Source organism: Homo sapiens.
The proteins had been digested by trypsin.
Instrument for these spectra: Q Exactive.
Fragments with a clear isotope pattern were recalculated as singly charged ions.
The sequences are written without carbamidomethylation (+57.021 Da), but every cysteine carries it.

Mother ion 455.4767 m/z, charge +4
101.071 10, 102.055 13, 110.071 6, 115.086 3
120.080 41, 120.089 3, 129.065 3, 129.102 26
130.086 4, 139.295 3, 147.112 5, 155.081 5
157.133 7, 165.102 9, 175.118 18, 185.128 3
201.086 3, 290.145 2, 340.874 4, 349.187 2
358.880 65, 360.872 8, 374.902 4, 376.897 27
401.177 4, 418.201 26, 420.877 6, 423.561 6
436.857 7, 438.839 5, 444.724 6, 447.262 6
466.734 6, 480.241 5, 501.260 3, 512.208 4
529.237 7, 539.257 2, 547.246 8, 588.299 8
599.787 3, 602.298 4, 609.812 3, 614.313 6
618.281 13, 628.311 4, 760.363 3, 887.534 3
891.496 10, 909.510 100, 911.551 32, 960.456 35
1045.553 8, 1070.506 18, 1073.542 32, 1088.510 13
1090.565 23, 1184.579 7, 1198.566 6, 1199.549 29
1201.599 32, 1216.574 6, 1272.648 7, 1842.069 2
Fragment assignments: 101.071: Imm-Q, 102.055: Imm-E, 110.071: Imm-H, 157.133: a2, 175.118: y1, 185.128: b2, 290.145: y2, 401.177: y3-NH3, 418.201: y3, 529.237: y4-H2O, 547.246: y4, 618.281: y5, 628.311: b11-NH3++, 960.456: b8, 1045.553: a9, 1073.542: b9, 1184.579: b10-NH3, 1201.599: b10, 1272.648: b11
Top candidate: ALEHHRSEIQAEQDR (0.99)
Mods: none
Molecular formula: C74H119N27O27
Monoisotopic mass: 1817.8769 Da
Error: +0.5 ppm
Protein: MICOS complex subunit MIC60 (IMMT, Q16891)
Position in protein: 452-466
Organism: Homo sapiens
Neutral mass: 1817.878 Da